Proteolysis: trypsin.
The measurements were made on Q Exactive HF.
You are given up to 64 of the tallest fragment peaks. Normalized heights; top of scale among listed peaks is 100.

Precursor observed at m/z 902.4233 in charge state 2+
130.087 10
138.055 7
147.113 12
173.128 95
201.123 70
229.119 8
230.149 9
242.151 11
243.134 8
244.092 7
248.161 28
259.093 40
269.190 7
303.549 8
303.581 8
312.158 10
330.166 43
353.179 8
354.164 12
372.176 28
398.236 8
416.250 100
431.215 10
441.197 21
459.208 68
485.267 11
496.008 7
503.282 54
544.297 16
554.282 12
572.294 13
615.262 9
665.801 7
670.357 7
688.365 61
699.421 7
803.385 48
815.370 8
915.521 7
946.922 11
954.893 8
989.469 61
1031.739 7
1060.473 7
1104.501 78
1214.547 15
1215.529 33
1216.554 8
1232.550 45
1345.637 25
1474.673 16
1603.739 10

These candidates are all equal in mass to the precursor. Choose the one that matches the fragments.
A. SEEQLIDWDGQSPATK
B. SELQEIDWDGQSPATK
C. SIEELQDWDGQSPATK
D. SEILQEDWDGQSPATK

Select C (SIEELQDWDGQSPATK). Matching b and y ions: 9 for A, 11 for B, 17 for C and 11 for D.

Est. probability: 99%
Interpreted peaks: 416.25 -> y4, 173.13 -> a2, 1104.50 -> y10, 201.12 -> b2, 459.21 -> b4, 688.37 -> y7, 989.47 -> y9, 503.28 -> y5, 803.39 -> y8, 1232.55 -> y11, 330.17 -> b3, 259.09 -> internal-EE, 1215.53 -> y11-NH3, 372.18 -> internal-IEE, 248.16 -> y2, 1345.64 -> y12, 441.20 -> b4-H2O, 544.30 -> a5, 1474.67 -> y13, 1214.55 -> y11-H2O, 572.29 -> b5, 554.28 -> b5-H2O, 147.11 -> y1, 354.16 -> internal-IEE-H2O, 242.15 -> internal-LQ, 485.27 -> y5-H2O, 312.16 -> b3-H2O, 1603.74 -> y14, 130.09 -> y1-NH3, 431.22 -> a4, 230.15 -> y2-H2O, 815.37 -> b7, 243.13 -> internal-IE, 398.24 -> y4-H2O, 244.09 -> internal-QD, 670.36 -> y7-H2O